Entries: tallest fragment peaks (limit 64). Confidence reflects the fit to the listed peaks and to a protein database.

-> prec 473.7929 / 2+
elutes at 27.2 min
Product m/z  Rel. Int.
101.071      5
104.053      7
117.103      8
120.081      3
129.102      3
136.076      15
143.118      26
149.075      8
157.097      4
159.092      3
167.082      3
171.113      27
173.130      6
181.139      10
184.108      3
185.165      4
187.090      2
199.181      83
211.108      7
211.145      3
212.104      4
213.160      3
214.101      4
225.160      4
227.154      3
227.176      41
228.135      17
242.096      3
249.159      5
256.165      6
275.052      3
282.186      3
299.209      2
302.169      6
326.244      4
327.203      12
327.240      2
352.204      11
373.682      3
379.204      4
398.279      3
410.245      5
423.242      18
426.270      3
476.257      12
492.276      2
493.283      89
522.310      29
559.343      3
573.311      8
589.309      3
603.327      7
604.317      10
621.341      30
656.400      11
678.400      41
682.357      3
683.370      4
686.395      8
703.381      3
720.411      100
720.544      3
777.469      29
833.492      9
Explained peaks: [(101.071, "Q immonium"), (181.139, "y1"), (184.108, "internal PN-CO"), (185.165, "internal IV-CO"), (199.181, "a2"), (212.104, "internal PN"), (213.160, "internal IV"), (227.176, "b2"), (228.135, "internal VQ"), (282.186, "y2"), (302.169, "y5-H2O^2+"), (326.244, "b3"), (379.204, "y3-NH3"), (476.257, "y4-NH3"), (493.283, "y4"), (603.327, "y5-H2O"), (604.317, "y5-NH3"), (621.341, "y5"), (703.381, "y6-NH3"), (720.411, "y6"), (833.492, "y7")]
Candidate sequences: {"LIVQPNTR(+6)": "high, 99%"}
Modifications: a heavy SILAC label on R8
Error: +1.0 ppm
From protein: Dipeptidyl peptidase 3 (DPP3, Q9NY33)
Precursor neutral mass: 945.571 Da
Residues whose order the peaks leave open: P5-N6

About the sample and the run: The material is from Homo sapiens. Proteins were subjected to digestion with trypsin. Spectra were acquired by HCD fragmentation; the instrument was Q Exactive.